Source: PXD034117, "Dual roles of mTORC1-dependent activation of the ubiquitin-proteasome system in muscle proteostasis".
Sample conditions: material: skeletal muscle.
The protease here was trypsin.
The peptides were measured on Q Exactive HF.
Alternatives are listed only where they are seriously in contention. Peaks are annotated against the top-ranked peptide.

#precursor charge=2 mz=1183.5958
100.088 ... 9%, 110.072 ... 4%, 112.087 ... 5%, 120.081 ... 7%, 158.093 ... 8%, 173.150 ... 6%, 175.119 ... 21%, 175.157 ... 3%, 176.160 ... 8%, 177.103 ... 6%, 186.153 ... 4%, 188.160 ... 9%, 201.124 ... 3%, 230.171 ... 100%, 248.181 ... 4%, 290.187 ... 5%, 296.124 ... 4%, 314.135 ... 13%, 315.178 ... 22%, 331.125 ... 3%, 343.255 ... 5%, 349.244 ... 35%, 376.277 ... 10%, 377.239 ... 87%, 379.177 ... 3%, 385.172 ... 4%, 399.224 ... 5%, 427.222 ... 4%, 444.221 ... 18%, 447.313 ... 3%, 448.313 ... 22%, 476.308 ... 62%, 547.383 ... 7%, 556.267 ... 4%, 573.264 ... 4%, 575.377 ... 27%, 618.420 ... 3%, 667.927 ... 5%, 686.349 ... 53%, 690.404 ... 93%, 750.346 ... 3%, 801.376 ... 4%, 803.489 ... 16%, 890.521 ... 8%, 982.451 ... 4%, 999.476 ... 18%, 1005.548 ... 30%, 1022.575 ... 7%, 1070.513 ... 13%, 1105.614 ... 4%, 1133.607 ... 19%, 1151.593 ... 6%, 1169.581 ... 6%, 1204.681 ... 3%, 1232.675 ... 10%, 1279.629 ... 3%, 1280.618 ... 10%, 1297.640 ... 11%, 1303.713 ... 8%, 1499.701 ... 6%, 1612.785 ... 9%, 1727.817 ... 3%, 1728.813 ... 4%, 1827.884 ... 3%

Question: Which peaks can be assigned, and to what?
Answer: 175.119 [y1], 379.177 [y3], 750.346 [y6], 377.239 [b1], 476.308 [b2], 575.377 [b3], 690.404 [b4], 803.489 [b5], 890.521 [b6], 1005.548 [b7], 1133.607 [b8], 1232.675 [b9], 1303.713 [b10], 158.093 [y1-NH3], 315.178 [y3-CH4SO], 444.221 [y4-CH4SO], 573.264 [y5-CH4SO], 686.349 [y6-CH4SO], 801.376 [y7-CH4SO], 999.476 [y9-CH4SO], 1070.513 [y10-CH4SO], 1169.581 [y11-CH4SO], 1297.640 [y12-CH4SO], 1499.701 [y14-CH4SO], 1612.785 [y15-CH4SO], 1727.817 [y16-CH4SO], 349.244 [a1], 448.313 [a2], 547.383 [a3], 1105.614 [a8], 1204.681 [a9], 1151.593 [prec-CH4SO 2+], 201.124 [LS internal], 296.124 [PTD-H2O internal], 314.135 [PTD internal], 331.125 [SDQ internal], 385.172 [APTD internal], 427.222 [PTDI internal], 112.087 [R-NH3 immonium], 120.081 [F immonium], 230.171 [intact tag], 1728.813 [y16-CH4SO M+1]

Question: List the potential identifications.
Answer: (tmt)-FVVDLSDQVAPTDIEEGM(ox)R
Conf.: confident, 99%

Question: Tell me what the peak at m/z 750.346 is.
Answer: The ion y6 accounts for m/z 750.346: the last 6 residues (IEEGMR), charge 1+.